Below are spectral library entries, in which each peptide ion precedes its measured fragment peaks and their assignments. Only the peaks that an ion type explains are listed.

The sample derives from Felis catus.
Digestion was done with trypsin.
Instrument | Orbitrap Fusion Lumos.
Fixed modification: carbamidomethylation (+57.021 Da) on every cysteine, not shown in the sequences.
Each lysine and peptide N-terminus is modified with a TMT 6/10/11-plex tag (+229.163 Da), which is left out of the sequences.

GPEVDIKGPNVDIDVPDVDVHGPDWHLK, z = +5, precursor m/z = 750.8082
954.53=100% (b14 2+)
840.47=72% (b6)
599.37=60% (b7 2+)
872.45=57% (y13 2+)
1081.60=35% (y7)
627.88=26% (b8 2+)
733.42=26% (b10 2+)
727.38=26% (b5)
609.83=25% (y8 2+)
489.36=24% (y2)
376.28=20% (y1)
581.97=18% (y13 3+)
541.30=17% (y7 2+)
659.37=17% (y9 2+)
427.18=16% (int DVPD)
812.50=15% (y4)
230.17=14% (intact tag)
1024.57=14% (y6)
626.42=13% (y3)
110.07=13% (immonium H)
1004.06=12% (b15 2+)
213.09=11% (int PD)
513.29=11% (b3)
1218.65=11% (y8)
782.96=11% (b11 2+)
663.31=9% (int PDVDVH)
406.75=9% (y4 2+)
766.41=9% (y11 2+)
716.88=8% (y10 2+)
526.25=6% (int PDVDV)
313.71=6% (y3 2+)
612.35=6% (b4)
980.00=5% (y15 2+ isotope)
398.24=5% (y4-NH3 2+)
921.99=5% (y14 2+)
512.79=5% (y6 2+)
823.93=5% (y12 2+)
312.15=4% (int DVP)
511.28=4% (y11 3+)
407.17=4% (int HGPD)
185.09=3% (int PD-CO)
979.51=3% (y15 2+)
426.20=3% (int PNVD)
ID confidence: 99%